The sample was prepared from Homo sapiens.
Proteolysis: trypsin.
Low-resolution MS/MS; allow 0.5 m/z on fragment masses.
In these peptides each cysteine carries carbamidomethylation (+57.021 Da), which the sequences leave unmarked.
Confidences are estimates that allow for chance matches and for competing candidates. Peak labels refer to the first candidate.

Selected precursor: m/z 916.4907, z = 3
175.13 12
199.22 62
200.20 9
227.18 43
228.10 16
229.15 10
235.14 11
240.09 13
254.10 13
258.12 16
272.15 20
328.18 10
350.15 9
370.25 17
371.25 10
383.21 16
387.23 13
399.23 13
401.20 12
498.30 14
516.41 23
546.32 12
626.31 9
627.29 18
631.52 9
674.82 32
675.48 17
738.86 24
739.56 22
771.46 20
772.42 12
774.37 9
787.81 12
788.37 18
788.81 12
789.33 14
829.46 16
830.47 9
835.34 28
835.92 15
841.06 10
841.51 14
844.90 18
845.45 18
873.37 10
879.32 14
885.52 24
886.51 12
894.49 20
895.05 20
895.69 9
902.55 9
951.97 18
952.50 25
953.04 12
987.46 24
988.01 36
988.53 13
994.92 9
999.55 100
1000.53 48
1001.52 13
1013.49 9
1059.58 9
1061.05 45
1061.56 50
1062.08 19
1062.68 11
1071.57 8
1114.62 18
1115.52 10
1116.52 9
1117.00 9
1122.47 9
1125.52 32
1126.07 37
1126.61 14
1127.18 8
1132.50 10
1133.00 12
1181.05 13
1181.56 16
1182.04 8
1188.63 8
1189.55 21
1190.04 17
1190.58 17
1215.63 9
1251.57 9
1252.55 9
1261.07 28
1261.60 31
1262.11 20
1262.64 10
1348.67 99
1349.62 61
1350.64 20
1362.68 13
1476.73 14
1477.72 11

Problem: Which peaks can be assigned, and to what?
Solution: 175.13 -> y1+ | 387.23 -> y3+ | 516.41 -> y4+ | 631.52 -> y5+ | 902.55 -> y8+ | 999.55 -> y9+ | 1114.62 -> y10+ | 1251.57 -> y11+ | 1348.67 -> y12+ | 674.82 -> y12++ | 1476.73 -> y13+ | 738.86 -> y13++ | 788.37 -> y14++ | 844.90 -> y15++ | 894.49 -> y16++ | 951.97 -> y17++ | 988.01 -> y18++ | 1061.56 -> y19++ | 1126.07 -> y20++ | 1189.55 -> y21++ | 1261.60 -> y22++ | 227.18 -> b2+ | 370.25 -> b3+ | 498.30 -> b4+ | 627.29 -> b5+ | 774.37 -> b6+ | 845.45 -> b7+ | 1059.58 -> b9+ | 199.22 -> a2+ | 885.52 -> y8-NH3+ or y16-H2O++ | 1000.53 -> y9+ 13C | 1115.52 -> y10+ 13C | 1349.62 -> y12+ 13C | 1477.72 -> y13+ 13C

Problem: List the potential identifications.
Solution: LLE(+14.02)QEFADVIVKPHDPATVDEVLR, probability 90%